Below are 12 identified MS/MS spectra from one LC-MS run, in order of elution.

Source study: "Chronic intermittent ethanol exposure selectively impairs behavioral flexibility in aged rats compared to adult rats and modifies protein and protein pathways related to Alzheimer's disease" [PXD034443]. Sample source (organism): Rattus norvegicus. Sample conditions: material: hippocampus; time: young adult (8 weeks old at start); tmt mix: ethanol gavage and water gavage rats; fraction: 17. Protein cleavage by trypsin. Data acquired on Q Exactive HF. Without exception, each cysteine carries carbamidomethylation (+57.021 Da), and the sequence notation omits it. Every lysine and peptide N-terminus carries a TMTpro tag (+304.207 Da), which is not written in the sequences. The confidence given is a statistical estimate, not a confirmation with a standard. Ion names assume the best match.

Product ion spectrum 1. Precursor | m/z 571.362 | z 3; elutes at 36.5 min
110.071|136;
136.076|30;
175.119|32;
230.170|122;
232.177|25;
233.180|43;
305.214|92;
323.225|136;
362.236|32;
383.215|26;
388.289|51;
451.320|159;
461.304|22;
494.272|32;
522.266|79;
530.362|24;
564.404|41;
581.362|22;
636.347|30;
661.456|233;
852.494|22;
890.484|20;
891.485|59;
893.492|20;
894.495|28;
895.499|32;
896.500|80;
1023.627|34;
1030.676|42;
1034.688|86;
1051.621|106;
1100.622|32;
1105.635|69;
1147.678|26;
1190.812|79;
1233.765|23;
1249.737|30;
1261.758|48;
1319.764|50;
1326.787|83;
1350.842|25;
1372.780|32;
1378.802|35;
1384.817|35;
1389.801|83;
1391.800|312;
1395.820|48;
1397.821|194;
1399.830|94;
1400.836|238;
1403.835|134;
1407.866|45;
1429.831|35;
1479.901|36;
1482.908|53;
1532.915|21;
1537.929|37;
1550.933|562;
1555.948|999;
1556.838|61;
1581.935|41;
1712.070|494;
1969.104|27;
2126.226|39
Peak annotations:
451.32: y1 +K
564.40: y2 +I
661.46: y3 +P
1190.81: y5 +PK
1350.84: y6 +C
362.24: b1 +G
522.27: b2 +C
1051.62: b4 +PK
1261.76: b6 +PI
494.27: a2
1023.63: a4
1233.77: a6
1712.07: parent
305.21: intact tag
Top candidate: GCPKPIK
Certainty: 0.90
Close rivals: none found
Elemental formula: C59[13C]21H137N13[15N]6O18S; Matched intensity: 25%

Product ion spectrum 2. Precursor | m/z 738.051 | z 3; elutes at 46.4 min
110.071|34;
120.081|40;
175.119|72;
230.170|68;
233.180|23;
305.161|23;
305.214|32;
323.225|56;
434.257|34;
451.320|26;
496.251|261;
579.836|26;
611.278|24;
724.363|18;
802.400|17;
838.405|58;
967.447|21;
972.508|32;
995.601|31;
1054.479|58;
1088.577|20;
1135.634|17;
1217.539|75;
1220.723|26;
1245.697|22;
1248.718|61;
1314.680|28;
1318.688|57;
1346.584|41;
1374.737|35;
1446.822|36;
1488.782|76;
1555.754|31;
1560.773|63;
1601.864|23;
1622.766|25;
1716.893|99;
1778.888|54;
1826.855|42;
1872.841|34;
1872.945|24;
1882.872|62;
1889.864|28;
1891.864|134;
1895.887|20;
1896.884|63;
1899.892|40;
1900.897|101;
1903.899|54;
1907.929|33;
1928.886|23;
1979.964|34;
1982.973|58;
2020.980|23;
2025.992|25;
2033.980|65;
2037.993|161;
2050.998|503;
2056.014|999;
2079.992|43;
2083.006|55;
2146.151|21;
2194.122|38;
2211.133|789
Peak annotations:
175.12: y1 +R
496.25: y4 +SSF
611.28: y5 +D
724.36: y6 +L
838.41: y7 +N
967.45: y8 +E
1054.48: y9 +S
1217.54: y10 +Y
1346.58: y11 +E
1778.89: y12 +K
434.26: b1 +E
995.60: b3 +KE
579.84: b4 2+ +Y
1245.70: b5 +S
1374.74: b6 +E
1488.78: b7 +N
1601.86: b8 +L
1716.89: b9 +D
305.16: y2-NH3
1872.95: b11-H2O
120.08: imm. F
305.21: intact tag
Top candidate: EKEYSENLDSSFR
Certainty: 0.99
Close rivals: none found
Elemental formula: C84[13C]14H152N20[15N]4O33; Matched intensity: 22%

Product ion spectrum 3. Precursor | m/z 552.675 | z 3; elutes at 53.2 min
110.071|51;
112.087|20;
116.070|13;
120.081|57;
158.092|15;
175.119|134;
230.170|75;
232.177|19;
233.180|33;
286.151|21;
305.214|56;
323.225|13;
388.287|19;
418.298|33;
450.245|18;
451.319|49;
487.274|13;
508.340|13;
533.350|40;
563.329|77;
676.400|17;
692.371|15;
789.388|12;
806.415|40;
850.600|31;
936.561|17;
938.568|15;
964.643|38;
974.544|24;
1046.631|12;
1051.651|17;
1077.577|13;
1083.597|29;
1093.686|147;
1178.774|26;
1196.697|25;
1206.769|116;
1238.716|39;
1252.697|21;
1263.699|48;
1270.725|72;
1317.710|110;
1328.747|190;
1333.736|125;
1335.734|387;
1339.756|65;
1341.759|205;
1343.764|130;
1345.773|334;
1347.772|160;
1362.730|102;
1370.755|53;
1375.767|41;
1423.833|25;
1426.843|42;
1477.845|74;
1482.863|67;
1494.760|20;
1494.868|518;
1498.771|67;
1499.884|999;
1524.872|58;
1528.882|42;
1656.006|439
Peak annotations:
175.12: y1 +R
450.25: y3 +FQ
563.33: y4 +L
692.37: y5 +E
806.42: y6 +N
1238.72: y7 +K
418.30: b1 +L
850.60: b2 +K
964.64: b3 +N
1093.69: b4 +E
1206.77: b5 +L
158.09: y1-NH3
286.15: y2-NH3
789.39: y6-NH3
1178.77: a5
1656.01: parent
112.09: imm. R-NH3
120.08: imm. F
305.21: intact tag
Top candidate: LKNELFQR
Certainty: 0.90
Close rivals: none found
Elemental formula: C63[13C]14H128N16[15N]4O19; Matched intensity: 23%

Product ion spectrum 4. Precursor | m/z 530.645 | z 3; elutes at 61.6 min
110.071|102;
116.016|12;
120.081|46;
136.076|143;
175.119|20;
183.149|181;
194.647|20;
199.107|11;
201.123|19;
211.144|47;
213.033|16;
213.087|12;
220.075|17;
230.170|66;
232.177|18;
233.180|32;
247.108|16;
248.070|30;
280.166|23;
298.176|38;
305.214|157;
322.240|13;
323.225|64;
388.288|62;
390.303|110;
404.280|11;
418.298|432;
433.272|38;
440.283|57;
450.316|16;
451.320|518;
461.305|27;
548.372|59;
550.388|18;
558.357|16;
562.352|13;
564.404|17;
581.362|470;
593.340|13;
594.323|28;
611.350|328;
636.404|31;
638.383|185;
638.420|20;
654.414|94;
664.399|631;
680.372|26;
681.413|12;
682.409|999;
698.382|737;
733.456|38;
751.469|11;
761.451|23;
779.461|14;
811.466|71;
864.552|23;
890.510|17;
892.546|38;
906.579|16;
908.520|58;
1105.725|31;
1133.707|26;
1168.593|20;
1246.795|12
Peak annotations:
451.32: y1 +K
611.35: y2 +C
418.30: b1 +L
638.38: b3 +GY
751.47: b4 +L
593.34: y2-H2O
594.32: y2-NH3
733.46: b4-H2O
390.30: a1
136.08: imm. Y
305.21: intact tag
Top candidate: LGYLDLCK
Certainty: 0.90
Close rivals: LYGLDLCK 0.05
Two adjacent residues could be the other way round.
Elemental formula: C60[13C]14H122N12[15N]4O19S; Matched intensity: 30%

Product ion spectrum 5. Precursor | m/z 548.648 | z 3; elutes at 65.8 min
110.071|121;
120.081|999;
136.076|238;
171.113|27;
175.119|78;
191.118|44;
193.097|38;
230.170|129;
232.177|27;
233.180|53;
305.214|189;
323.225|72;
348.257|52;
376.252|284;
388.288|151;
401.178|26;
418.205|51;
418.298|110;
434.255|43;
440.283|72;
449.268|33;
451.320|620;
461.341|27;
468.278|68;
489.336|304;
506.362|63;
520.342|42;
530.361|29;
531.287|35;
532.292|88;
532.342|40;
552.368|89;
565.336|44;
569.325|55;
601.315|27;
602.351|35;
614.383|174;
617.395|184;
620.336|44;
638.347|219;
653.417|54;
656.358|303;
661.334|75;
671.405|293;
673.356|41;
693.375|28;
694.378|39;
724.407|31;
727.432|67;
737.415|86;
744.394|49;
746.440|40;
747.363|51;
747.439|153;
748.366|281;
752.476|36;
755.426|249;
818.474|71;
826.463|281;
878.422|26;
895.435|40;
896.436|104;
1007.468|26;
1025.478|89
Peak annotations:
451.32: y1 +K
614.38: y2 +Y
671.41: y3 +G
818.47: y4 +F
468.28: b1 +Y
569.33: b2 +T
656.36: b3 +S
755.43: b4 +V
826.46: b5 +A
638.35: b3-H2O
737.42: b4-H2O
440.28: a1
727.43: a4
171.11: int. VA
120.08: imm. F
136.08: imm. Y
305.21: intact tag
Top candidate: YTSVAFGYK
Certainty: 0.99
Close rivals: none found
Elemental formula: C66[13C]14H120N12[15N]4O20; Matched intensity: 53%
Probable second peptide in the scan: ALQEFSELNER, 3+, precursor 547.29. Ions: y1 175.12, y3 418.21, b2 489.34, y4 531.29, b3 617.40, b4 746.44, y6 747.36

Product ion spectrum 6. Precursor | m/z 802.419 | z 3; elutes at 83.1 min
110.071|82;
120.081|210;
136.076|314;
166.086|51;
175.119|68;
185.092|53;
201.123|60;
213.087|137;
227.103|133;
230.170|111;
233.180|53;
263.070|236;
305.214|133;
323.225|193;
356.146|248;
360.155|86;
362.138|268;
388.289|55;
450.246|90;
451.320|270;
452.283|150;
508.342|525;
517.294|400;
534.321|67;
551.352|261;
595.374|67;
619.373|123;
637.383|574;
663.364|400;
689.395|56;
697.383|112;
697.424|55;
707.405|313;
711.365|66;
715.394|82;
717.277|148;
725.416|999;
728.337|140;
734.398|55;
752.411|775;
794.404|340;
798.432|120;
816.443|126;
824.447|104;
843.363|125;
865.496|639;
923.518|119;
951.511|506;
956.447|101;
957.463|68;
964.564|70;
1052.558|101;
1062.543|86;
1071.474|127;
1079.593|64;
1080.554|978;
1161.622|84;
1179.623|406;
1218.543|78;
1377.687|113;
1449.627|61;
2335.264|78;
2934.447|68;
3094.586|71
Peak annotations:
451.32: y1 +K
508.34: y2 +G
637.38: y3 +E
752.41: y4 +D
865.50: y5 +I
964.56: y6 +V
1079.59: y7 +D
452.28: b1 +F
551.35: b2 +V
725.42: b4 +SS
951.51: b6 +PE
1080.55: b7 +E
1179.62: b8 +V
619.37: y3-H2O
734.40: y4-H2O
707.41: b4-H2O
1062.54: b7-H2O
1161.62: b8-H2O
1377.69: b10-CH4SO
697.42: a4
923.52: a6
1052.56: a7
185.09: int. SP
227.10: int. PE
263.07: int. M(+15.99)D
356.15: int. PEE
362.14: int. VM(+15.99)D
717.28: int. PEEVM(+15.99)D
120.08: imm. F
305.21: intact tag
Top candidate: FVSSPEEVM(+15.99)DVIDEGK
Certainty: 0.99
Close rivals: none found
Elemental formula: C93[13C]14H171N19[15N]4O36S; Matched intensity: 68%

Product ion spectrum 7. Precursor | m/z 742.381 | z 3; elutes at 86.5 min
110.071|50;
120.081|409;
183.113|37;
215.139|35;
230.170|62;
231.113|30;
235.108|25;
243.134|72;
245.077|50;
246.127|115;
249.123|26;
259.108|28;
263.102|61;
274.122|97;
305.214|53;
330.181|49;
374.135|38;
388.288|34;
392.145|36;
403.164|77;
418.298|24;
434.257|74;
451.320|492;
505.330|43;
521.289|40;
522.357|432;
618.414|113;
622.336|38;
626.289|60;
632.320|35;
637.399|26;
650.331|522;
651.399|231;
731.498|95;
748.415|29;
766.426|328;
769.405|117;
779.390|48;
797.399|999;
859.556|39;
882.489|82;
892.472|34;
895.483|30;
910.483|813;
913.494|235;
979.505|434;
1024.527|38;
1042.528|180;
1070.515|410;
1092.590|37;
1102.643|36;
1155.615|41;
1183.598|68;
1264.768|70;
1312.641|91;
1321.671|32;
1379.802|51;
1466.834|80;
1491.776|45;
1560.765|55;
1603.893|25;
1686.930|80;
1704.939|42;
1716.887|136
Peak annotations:
451.32: y1 +K
522.36: y2 +A
651.40: y3 +E
766.43: y4 +D
913.49: y5 +F
1042.53: y6 +E
1155.62: y7 +L
434.26: b1 +E
521.29: b2 +S
650.33: b3 +E
797.40: b4 +F
910.48: b5 +L
1070.52: b6 +C
1183.60: b7 +L
1312.64: b8 +E
505.33: y2-NH3
748.42: y4-H2O
895.48: y5-H2O
1024.53: y6-H2O
632.32: b3-H2O
779.39: b4-H2O
892.47: b5-H2O
622.34: a3
769.41: a4
882.49: a5
215.14: int. LE-CO
235.11: int. FD-CO
243.13: int. LE
245.08: int. DE
246.13: int. LC-CO
263.10: int. FD
274.12: int. LC
374.14: int. EFD-H2O
392.15: int. EFD
403.16: int. CLE
120.08: imm. F
305.21: intact tag
Top candidate: ESEFLCLEFDEAK
Certainty: 0.99
Close rivals: none found
Elemental formula: C87[13C]14H155N17[15N]4O32S; Matched intensity: 78%

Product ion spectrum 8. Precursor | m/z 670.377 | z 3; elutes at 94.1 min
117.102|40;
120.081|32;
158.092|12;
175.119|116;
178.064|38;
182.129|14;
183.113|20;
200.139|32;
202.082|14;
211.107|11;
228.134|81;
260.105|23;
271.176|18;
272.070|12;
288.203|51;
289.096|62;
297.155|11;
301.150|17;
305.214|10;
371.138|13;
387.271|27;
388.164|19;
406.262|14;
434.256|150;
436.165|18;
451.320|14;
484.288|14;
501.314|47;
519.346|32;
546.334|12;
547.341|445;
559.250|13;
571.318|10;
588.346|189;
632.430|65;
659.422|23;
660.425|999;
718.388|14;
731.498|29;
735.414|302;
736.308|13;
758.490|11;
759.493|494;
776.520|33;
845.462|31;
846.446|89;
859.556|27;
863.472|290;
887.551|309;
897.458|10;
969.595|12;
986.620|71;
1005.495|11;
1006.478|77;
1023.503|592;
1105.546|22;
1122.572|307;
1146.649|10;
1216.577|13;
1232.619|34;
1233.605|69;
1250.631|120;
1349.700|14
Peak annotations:
175.12: y1 +R
288.20: y2 +L
387.27: y3 +V
501.31: y4 +N
588.35: y5 +S
735.41: y6 +F
863.47: y7 +Q
1023.50: y8 +C
1122.57: y9 +V
1250.63: y10 +Q
1349.70: y11 +V
434.26: b1 +E
547.34: b2 +L
660.43: b3 +L
759.49: b4 +V
887.55: b5 +Q
986.62: b6 +V
1146.65: b7 +C
158.09: y1-NH3
271.18: y2-NH3
484.29: y4-NH3
571.32: y5-NH3
718.39: y6-NH3
845.46: y7-H2O
846.45: y7-NH3
1005.50: y8-H2O
1006.48: y8-NH3
1105.55: y9-NH3
1232.62: y10-H2O
1233.61: y10-NH3
969.60: b6-NH3
406.26: a1
519.35: a2
632.43: a3
731.50: a4
859.56: a5
200.14: int. VQ-CO
202.08: int. SN
228.13: int. VQ
260.11: int. VC
289.10: int. CQ
301.15: int. SNV
388.16: int. QVC
436.17: int. CQF
120.08: imm. F
305.21: intact tag
Top candidate: ELLVQVCQFSNVLR
Certainty: 0.99
Close rivals: none found
Elemental formula: C83[13C]7H150N22[15N]2O25S; Matched intensity: 95%

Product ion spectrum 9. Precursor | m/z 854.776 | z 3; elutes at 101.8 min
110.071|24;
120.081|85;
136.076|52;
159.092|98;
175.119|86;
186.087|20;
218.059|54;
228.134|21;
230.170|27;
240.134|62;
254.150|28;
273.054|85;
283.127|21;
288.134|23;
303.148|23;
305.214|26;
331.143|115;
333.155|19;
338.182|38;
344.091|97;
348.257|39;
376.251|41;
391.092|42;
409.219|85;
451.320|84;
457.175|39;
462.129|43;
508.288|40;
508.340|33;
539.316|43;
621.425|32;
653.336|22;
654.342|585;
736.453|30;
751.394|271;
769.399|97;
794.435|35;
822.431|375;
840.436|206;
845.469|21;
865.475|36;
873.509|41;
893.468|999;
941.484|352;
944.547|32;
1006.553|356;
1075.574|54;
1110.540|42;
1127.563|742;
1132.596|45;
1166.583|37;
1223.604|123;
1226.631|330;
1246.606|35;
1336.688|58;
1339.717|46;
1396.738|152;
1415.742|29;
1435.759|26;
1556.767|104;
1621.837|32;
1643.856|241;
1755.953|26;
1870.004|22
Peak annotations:
175.12: y1 +R
338.18: y2 +Y
409.22: y3 +A
508.29: y4 +V
769.40: y6 +NF
840.44: y7 +A
941.48: y8 +T
1127.56: y9 +W
1226.63: y10 +V
1339.72: y11 +L
1396.74: y12 +G
1556.77: y13 +C
376.25: b1 +A
539.32: b2 +Y
654.34: b3 +D
751.39: b4 +P
822.43: b5 +A
893.47: b6 +A
1006.55: b7 +L
1166.58: b8 +C
1223.60: b9 +G
1336.69: b10 +L
1435.76: b11 +V
1621.84: b12 +W
1110.54: y9-NH3
348.26: a1
794.44: a5
865.48: a6
186.09: int. AN
218.06: int. CG
240.13: int. PAA
288.13: int. WT
331.14: int. LCG
333.16: int. ANF
120.08: imm. F
136.08: imm. Y
159.09: imm. W
305.21: intact tag
Top candidate: AYDPAALCGLVWTANFVAYR
Certainty: 0.99
Close rivals: none found
Elemental formula: C113[13C]7H177N27[15N]2O31S; Matched intensity: 83%

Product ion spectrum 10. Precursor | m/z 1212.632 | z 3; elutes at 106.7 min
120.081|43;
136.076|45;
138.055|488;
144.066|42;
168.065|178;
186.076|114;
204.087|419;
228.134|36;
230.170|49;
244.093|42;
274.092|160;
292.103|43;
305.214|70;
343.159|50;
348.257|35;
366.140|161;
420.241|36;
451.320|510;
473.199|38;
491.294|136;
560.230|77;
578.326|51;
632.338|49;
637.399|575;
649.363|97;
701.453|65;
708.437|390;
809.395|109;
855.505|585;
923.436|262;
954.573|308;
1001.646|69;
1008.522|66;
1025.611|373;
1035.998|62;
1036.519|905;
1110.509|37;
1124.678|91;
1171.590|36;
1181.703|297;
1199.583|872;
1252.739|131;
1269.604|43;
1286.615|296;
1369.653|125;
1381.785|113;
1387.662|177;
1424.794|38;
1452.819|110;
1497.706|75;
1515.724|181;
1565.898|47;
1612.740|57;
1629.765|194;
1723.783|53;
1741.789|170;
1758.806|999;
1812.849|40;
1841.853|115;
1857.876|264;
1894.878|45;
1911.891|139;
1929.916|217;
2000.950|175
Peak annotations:
451.32: y1 +K
637.40: y2 +W
708.44: y3 +A
855.51: y4 +F
954.57: y5 +V
1025.61: y6 +A
1124.68: y7 +V
1181.70: y8 +G
1252.74: y9 +A
1381.79: y10 +E
1452.82: y11 +A
1565.90: y12 +L
491.29: b1 +W
578.33: b2 +S
649.36: b3 +A
809.40: b4 +C
923.44: b5 +N
1036.52: b6 +I
1199.58: b7 +Y
1286.62: b8 +S
1387.66: b9 +T
1515.72: b10 +Q
1629.77: b11 +N
1758.81: b12 +E
1857.88: b13 +V
1369.65: b9-H2O
1497.71: b10-H2O
1612.74: b11-NH3
1741.79: b12-NH3
1911.89: b14-NH3
1008.52: a6
1171.59: a7
228.13: int. NI
244.09: int. NE
343.16: int. NEV
473.20: int. TQNE
120.08: imm. F
136.08: imm. Y
305.21: intact tag
Top candidate: WSACNIYSTQNEVAAALAEAGVAVFAWK
Certainty: 0.99
Close rivals: none found
Elemental formula: C153[13C]14H253N37[15N]4O47S; Matched intensity: 76%

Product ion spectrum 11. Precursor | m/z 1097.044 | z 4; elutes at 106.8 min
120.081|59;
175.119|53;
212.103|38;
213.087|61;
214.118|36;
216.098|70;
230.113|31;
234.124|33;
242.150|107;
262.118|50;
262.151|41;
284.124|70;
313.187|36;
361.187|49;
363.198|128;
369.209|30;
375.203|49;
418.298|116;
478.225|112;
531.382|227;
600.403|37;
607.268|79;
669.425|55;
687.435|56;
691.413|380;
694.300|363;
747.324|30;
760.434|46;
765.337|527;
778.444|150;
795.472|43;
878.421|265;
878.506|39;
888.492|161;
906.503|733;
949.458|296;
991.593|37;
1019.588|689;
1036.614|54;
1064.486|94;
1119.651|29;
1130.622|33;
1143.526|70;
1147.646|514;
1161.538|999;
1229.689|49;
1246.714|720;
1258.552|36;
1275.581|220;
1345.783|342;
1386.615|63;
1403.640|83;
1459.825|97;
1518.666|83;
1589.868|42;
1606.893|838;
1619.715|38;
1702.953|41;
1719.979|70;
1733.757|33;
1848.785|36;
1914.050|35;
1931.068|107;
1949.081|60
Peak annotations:
175.12: y1 +R
262.15: y2 +S
363.20: y3 +T
478.23: y4 +D
607.27: y5 +E
694.30: y6 +S
765.34: y7 +A
878.42: y8 +L
949.46: y9 +A
1064.49: y10 +D
1161.54: y11 +P
1275.58: y12 +N
1403.64: y13 +Q
1518.67: y14 +D
1619.72: y15 +T
1733.76: y16 +N
1848.79: y17 +D
418.30: b1 +L
531.38: b2 +L
691.41: b3 +C
778.44: b4 +S
906.50: b5 +Q
1019.59: b6 +L
1147.65: b7 +Q
1246.71: b8 +V
1345.78: b9 +V
1459.83: b10 +N
1606.89: b11 +F
1719.98: b12 +L
1949.08: b14 +QT
747.32: y7-H2O
1143.53: y11-H2O
1258.55: y12-NH3
1386.62: y13-NH3
760.43: b4-H2O
888.49: b5-H2O
1130.62: b7-NH3
1229.69: b8-NH3
1589.87: b11-NH3
1702.95: b12-NH3
1931.07: b14-H2O
878.51: a5
991.59: a6
1119.65: a7
212.10: int. NP
213.09: int. PD
214.12: int. VN
216.10: int. SQ
230.11: int. QT
234.12: int. NF-CO
242.15: int. QL
262.12: int. NF
284.12: int. PDA
313.19: int. VVN
361.19: int. VNF
375.20: int. NFL
120.08: imm. F
Top candidate: LLCSQLQVVNFLQTFLAQEDNTDQNPDALASEDTSR
Certainty: 0.99
Close rivals: none found
Elemental formula: C181[13C]7H299N49[15N]2O67S; Matched intensity: 97%

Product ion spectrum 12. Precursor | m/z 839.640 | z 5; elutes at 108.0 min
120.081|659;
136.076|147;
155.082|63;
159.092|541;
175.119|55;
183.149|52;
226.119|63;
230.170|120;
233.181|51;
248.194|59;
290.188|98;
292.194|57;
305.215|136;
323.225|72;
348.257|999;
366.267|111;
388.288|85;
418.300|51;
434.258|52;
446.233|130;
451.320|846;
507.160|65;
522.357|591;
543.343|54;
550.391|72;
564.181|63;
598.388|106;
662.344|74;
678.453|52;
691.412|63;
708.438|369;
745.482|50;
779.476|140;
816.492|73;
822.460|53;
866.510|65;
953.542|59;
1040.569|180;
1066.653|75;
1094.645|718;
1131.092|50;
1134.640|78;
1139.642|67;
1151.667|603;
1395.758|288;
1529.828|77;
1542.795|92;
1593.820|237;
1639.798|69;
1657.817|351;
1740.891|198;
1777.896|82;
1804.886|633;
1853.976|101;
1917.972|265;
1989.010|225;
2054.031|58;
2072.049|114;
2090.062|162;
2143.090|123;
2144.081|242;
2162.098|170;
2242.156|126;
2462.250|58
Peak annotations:
451.32: y1 +K
522.36: y2 +A
708.44: y3 +W
779.48: y4 +A
866.51: y5 +S
953.54: y6 +S
1040.57: y7 +S
1139.64: y8 +V
434.26: b1 +E
662.34: b3 +NN
1094.65: b4 +K
1151.67: b5 +G
1395.76: b7 +PM(+15.99)
1542.80: b8 +M(+15.99)
1657.82: b9 +D
1804.89: b10 +F
1917.97: b11 +L
1989.01: b12 +A
2090.06: b13 +T
691.41: y3-NH3
1134.64: b5-NH3
1593.82: b9-CH4SO
1639.80: b9-H2O
1740.89: b10-CH4SO
1853.98: b11-CH4SO
2072.05: b13-H2O
2143.09: b14-H2O
2144.08: b14-NH3
2242.16: b15-H2O
1066.65: a4
155.08: int. GP
507.16: int. PM(+15.99)M(+15.99)D
120.08: imm. F
159.09: imm. W
305.22: intact tag
Top candidate: ENNKGPM(+15.99)M(+15.99)DFLATAVFAFMWLVSSSAWAK
Certainty: 0.99
Close rivals: none found
Elemental formula: C174[13C]21H296N38[15N]6O51S3; Matched intensity: 73%